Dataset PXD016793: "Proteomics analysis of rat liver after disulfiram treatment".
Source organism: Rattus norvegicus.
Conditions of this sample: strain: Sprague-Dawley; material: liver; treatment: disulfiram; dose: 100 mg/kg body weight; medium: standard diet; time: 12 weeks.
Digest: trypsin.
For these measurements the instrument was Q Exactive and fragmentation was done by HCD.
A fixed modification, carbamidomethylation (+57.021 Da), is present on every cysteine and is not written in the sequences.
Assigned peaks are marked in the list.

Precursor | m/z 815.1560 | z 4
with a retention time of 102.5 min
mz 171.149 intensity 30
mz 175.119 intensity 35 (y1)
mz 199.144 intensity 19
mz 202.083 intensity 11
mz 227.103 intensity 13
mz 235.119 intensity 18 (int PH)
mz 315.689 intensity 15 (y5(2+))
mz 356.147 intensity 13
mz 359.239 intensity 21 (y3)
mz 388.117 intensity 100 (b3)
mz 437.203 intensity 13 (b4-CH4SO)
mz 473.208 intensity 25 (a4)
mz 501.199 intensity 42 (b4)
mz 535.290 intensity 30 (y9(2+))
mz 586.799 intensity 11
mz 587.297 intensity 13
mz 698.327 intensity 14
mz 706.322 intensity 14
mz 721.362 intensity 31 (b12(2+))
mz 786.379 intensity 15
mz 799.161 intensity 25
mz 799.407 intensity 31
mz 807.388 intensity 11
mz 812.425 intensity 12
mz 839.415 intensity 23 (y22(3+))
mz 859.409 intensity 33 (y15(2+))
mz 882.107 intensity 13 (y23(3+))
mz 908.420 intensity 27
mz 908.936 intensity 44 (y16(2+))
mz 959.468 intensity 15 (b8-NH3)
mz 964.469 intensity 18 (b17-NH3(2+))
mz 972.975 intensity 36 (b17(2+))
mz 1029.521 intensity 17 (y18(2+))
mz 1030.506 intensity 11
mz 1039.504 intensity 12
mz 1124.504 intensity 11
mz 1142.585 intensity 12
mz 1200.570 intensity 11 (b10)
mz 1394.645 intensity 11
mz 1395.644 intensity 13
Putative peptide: (-17.03)-QEM(+15.99)LLKPHSHIQVFEGAEDNLPDRDALR [highly likely]
Molecular formula: C141H221N41O46S
Matched intensity: 62%
Backbone bonds with an ion: 12 of 27
Source protein: Glycerate kinase (Glyctk, Q0VGK3)
Position in protein: 126-153
Order not shown by the fragments: Q1-M3, P7-H10, I11-Q12, F14-A17, E18-D19, N20-D23, R24-D25, A26-L27